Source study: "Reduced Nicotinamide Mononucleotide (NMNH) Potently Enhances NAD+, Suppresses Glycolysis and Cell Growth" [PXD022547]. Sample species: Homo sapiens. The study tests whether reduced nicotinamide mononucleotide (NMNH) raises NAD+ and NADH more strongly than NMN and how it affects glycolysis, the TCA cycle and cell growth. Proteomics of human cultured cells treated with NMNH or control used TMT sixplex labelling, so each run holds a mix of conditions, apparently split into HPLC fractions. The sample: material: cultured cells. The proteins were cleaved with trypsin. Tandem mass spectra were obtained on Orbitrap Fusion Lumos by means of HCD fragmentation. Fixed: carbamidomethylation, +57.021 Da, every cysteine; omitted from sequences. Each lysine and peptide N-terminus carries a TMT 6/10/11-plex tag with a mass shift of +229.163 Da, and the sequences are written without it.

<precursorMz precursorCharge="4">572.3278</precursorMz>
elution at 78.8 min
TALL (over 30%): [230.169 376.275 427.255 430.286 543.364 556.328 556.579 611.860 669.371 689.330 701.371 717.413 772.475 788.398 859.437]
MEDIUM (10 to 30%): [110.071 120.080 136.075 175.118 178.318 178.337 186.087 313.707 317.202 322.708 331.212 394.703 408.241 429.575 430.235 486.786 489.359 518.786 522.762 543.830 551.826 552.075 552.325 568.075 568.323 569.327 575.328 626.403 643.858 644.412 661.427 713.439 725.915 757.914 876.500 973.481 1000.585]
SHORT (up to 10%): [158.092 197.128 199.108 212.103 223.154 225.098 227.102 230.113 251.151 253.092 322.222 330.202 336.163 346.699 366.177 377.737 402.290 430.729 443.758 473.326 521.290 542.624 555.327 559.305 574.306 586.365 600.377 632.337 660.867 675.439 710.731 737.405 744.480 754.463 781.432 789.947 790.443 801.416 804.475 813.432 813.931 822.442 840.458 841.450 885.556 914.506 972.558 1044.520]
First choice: SILTQIDHILM[Oxidation]DKER (0.99)
Mods: oxidation on M11
Elemental formula: C94[13C]8H174N24[15N]2O30S
Precursor error: +0.1 ppm
Explained intensity: 48%
Cleavages seen: 11 of 14
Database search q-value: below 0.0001
Protein match: Protein AATF (AATF, Q9NY61)
Protein positions: 391-405
Order taken from the database: L10-D12, K13-E14
Annotated peaks: {"parent-CH4SO++++ isotope": 556.579, "b3": 543.364, "b2": 430.286, "y8-CH4SO++": 611.860, "y9-CH4SO++": 669.371, "b5": 772.475, "parent-CH4SO++++": 556.328, "y9++": 701.371, "intact tag": 230.169, "b7": 1000.585, "y6-CH4SO++": 486.786, "immonium H": 110.071, "b4": 644.412, "y8++": 643.858, "y1": 175.118, "b8++": 569.327, "y10-CH4SO++": 725.915, "y3++": 331.212, "y7++": 575.328, "y6++": 518.786, "b4-H2O": 626.403, "parent-NH3++++": 568.075, "y10++": 757.914, "parent-NH3++++ isotope": 568.323, "b1": 317.202, "y8+++": 429.575, "internal IDH": 366.177, "b5-H2O": 754.463, "b12++ isotope": 813.931, "a2": 402.290, "y1-NH3": 158.092, "a5": 744.480, "b12++": 813.432, "b6": 885.556}